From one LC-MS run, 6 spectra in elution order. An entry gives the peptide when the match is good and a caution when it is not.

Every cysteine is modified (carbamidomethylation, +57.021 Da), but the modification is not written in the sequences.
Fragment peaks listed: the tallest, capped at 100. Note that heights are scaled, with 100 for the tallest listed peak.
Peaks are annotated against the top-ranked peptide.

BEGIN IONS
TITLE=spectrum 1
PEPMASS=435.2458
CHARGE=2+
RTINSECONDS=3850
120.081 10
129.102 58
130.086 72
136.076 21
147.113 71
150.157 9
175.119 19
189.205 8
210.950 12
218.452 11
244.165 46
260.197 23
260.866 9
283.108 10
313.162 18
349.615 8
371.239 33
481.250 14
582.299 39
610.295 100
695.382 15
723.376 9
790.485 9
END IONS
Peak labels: 147.113 [y1+], 260.197 [y2+], 313.162 [b2+], 481.250 [b4+], 610.295 [b5+], 723.376 [b6+], 129.102 [y1-H2O+], 130.086 [y1-NH3+], 582.299 [a5+], 695.382 [a6+]
Suggested sequence: (fo)-QRPAEIK
Assignment confidence: 0.85
Theoretical neutral mass: 868.4767 Da
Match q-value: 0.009
From protein: Keratin, type I cytoskeletal 14 (KRT14, P02533)
Position in protein: 154-160
Residues the ladder does not order: Q1-R2, P3-A4

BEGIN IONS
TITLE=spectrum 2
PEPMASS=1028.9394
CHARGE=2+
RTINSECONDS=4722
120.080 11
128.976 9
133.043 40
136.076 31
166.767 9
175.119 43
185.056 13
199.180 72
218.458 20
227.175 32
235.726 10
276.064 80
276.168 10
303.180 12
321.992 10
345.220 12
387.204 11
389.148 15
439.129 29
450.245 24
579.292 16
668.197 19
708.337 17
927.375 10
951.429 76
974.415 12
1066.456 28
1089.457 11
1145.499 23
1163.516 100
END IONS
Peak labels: 175.119 [y1+], 303.180 [y2+], 450.245 [y3+], 579.292 [y4+], 708.337 [y5+], 951.429 [y7+], 1066.456 [y8+], 1163.516 [y9+], 227.175 [b2+], 387.204 [b3+], 1145.499 [y9-H2O+], 199.180 [a2+], 276.064 [int(CD)], 389.148 [int(ICD)], 439.129 [int(CDY)], 120.080 [immonium F], 133.043 [immonium C(cam)], 136.076 [immonium Y]
Suggested sequence: IICDYNDPN(deam)GWEEFQR
Assignment confidence: 0.90
Theoretical neutral mass: 2055.8633 Da
From protein: Plasma membrane ATPase (KXV57_006029, A0A8H4IC35)
Position in protein: 243-258
Residues the ladder does not order: D4-D7, G10-W11

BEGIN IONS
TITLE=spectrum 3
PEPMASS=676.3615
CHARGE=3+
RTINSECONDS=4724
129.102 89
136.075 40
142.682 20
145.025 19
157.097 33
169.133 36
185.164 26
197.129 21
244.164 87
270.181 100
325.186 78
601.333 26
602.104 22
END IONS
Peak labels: 244.164 [y2+], 157.097 [b2+], 270.181 [b3+], 129.102 [a2+], 169.133 [int(VP-CO)], 197.129 [int(VP)], 325.186 [int(PVQ)], 601.333 [int(PVQYL)], 136.075 [immonium Y]
Suggested sequence: GVIVPVQYLEDAEEQLPK
Assignment confidence: 0.60

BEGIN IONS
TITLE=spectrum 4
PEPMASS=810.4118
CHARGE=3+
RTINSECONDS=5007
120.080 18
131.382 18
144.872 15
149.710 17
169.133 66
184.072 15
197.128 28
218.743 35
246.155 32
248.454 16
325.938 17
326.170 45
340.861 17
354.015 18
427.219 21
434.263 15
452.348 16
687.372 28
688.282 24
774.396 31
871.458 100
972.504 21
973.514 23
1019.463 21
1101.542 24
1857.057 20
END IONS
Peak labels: 246.155 [y2+], 687.372 [y7+], 774.396 [y8+], 871.458 [y9+], 972.504 [y10+], 1101.542 [y11+], 1019.463 [b10+], 688.282 [b7-H2O+], 169.133 [int(PV-CO)], 197.128 [int(PV)], 326.170 [int(PVE)], 427.219 [int(PVET)], 120.080 [immonium F], 973.514 [y10+ isotope]
Suggested sequence: N(deam)GVEASFLEALPVETPSGAAIEAR
Assignment confidence: 0.90
Theoretical neutral mass: 2428.2122 Da
From protein: Urea amidolyase (KXV57_001045, A0A8H4I4S6)
Position in protein: 328-351
Residues the ladder does not order: N1-A10, L11-V13, G18-E22, A23-R24

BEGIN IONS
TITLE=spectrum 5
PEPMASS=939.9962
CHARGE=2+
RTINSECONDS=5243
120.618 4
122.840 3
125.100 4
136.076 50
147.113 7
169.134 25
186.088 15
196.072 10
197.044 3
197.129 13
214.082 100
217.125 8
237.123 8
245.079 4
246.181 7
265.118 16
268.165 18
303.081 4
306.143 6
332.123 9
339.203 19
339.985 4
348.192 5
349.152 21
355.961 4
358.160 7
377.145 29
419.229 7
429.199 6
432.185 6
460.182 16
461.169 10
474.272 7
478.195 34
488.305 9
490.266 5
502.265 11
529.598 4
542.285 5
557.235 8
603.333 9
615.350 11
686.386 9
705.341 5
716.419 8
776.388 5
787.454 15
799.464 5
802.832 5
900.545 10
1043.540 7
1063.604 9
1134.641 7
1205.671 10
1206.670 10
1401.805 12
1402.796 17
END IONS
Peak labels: 147.113 [y1+], 246.181 [y2+], 488.305 [y4+], 603.333 [y5+], 716.419 [y6+], 787.454 [y7+], 900.545 [y8+], 1063.604 [y9+], 1134.641 [y10+], 1205.671 [y11+], 1401.805 [y13+], 214.082 [b2+], 377.145 [b3+], 478.195 [b4+], 196.072 [b2-H2O+], 460.182 [b4-H2O+], 461.169 [b4-NH3+], 557.235 [b5-H2O+], 186.088 [a2+], 349.152 [a3+], 169.134 [int(PV-CO)], 197.129 [int(PV)], 237.123 [int(YT-CO)], 265.118 [int(YT)], 268.165 [int(PVA)], 306.143 [int(AAY)], 339.203 [int(PVAA)], 348.192 [int(AYL)], 358.160 [int(IDE)], 419.229 [int(AAYL)], 429.199 [int(AIDE)], 502.265 [int(PVAAY)], 615.350 [int(PVAAYL)], 136.076 [immonium Y], 1206.670 [y11+ isotope], 1402.796 [y13+ isotope]
Suggested sequence: (fo)-GQYTPVAAYLAIDEIVK
Assignment confidence: 0.85
Theoretical neutral mass: 1877.9775 Da
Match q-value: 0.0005
From protein: Pyruvate carboxylase (KXV57_001557, A0A8H4IDC9)
Position in protein: 95-111
Residues the ladder does not order: G1-Q2, P5-V6, E14-I15

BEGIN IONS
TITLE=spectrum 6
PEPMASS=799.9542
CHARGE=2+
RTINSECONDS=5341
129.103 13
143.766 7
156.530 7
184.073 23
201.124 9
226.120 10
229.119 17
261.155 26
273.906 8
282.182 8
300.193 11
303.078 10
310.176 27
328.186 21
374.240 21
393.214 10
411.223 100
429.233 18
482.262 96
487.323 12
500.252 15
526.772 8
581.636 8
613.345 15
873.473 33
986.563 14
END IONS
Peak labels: 261.155 [y2+], 374.240 [y3+], 487.323 [y4+], 873.473 [y8+], 986.563 [y9+], 229.119 [b2+], 328.186 [b3+], 429.233 [b4+], 613.345 [b6+], 129.103 [y1-H2O+], 310.176 [b3-H2O+], 411.223 [b4-H2O+], 482.262 [b5-H2O+], 201.124 [a2+], 300.193 [a3+]
Suggested sequence: (fo)-ISVTALIGVDDLLNK
Assignment confidence: 0.85
Theoretical neutral mass: 1597.8927 Da
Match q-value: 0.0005
From protein: Class I hydrophobin B (rodB, E9QT94)
Position in protein: 91-105
Residues the ladder does not order: I1-S2, A5-L6, G8-D11, N14-K15

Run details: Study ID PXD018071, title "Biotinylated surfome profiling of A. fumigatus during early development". Source organism: Aspergillus fumigatus CEA10. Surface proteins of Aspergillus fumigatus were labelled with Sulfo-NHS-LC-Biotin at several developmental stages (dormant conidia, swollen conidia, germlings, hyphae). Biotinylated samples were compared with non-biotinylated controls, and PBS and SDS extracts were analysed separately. Surface biotinylation, bead disruption, PBS then SDS extraction, streptavidin enrichment, trypsin/Lys-C digestion, nanoLC Q Exactive HF data-dependent MS2 (Top15), two analytical replicates. Conditions of this sample: strain: CEA10; extract: SDS buffer extract. Proteins were proteolysed with trypsin. The mass spectrometer used for acquisition was Q Exactive HF.